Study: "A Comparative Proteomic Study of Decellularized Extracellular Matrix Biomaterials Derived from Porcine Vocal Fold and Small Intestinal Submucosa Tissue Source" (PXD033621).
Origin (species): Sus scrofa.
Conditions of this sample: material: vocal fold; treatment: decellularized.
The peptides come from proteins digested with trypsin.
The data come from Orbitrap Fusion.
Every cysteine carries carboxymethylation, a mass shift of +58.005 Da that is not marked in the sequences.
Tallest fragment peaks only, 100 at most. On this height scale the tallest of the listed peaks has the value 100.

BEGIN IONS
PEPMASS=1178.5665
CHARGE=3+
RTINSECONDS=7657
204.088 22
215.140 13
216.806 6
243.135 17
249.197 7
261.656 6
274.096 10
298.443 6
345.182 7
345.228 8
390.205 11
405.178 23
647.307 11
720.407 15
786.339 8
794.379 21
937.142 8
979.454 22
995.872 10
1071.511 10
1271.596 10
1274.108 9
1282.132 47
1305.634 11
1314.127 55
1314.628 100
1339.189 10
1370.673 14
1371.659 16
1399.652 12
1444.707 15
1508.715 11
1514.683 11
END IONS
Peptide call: IEFEQFLPM[Oxidation]LQAISNNKDQGSYEDFVEGLR
Conf.: fairly confident
Runners-up: none
Elemental formula: C157H237N39O52S
Calculated monoisotopic mass: 3532.6821 Da
Mass error: -1.2 ppm
Cleavages seen: 12 of 29
Peak labels:
y23(2+) isotope: 1314.628
y23(2+): 1314.127
y23-64(2+): 1282.132
int(FEQ): 405.178
y17(2+): 979.454
b6: 794.379
b2: 243.135
y6: 720.407
y24(2+): 1370.673
a2: 215.140
y12: 1399.652
y13: 1514.683
b5: 647.307
b3: 390.205
y11: 1271.596
y19(2+): 1071.511
y3: 345.228